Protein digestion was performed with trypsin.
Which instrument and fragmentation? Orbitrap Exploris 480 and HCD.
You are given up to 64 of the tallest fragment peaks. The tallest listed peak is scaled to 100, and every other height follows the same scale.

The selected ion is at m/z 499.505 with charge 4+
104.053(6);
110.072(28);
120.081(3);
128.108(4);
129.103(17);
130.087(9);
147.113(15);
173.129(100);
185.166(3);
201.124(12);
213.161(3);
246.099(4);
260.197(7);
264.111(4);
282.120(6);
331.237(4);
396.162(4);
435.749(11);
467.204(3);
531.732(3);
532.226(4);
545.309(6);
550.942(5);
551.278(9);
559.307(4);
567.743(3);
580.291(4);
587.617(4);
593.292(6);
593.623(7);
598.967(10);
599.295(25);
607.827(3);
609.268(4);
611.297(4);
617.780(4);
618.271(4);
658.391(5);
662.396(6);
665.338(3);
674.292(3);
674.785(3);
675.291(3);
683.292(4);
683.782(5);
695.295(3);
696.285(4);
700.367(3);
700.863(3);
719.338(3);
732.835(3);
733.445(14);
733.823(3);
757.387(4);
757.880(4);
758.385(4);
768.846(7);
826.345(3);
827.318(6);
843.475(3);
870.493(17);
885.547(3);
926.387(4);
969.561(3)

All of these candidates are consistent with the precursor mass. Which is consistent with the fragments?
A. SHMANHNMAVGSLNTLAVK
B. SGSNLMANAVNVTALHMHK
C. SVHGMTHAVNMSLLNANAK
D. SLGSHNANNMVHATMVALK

SLGSHNANNMVHATMVALK (D). How many b and y ions does each candidate match? 2 for A, 1 for B, 2 for C and 13 for D.

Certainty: 0.99
Annotated peaks: 147.113 = y1 +K, 260.197 = y2 +L, 331.237 = y3 +A, 662.396 = y6 +TMV, 870.493 = y8 +HA, 435.749 = y8++, 969.561 = y9 +V, 607.827 = y11++ +NM, 700.367 = y13++ +AN, 757.387 = y14++ +N, 550.942 = y15+++ +H, 598.967 = y17+++ +GS, 201.124 = b2 +SL, 129.103 = y1-H2O, 130.087 = y1-NH3, 173.129 = a2, 264.111 = internal GSH-H2O, 282.120 = internal GSH, 396.162 = internal GSHN, 104.053 = imm. M, 110.072 = imm. H, 551.278 = y15+++ 13C, 700.863 = y13++ 13C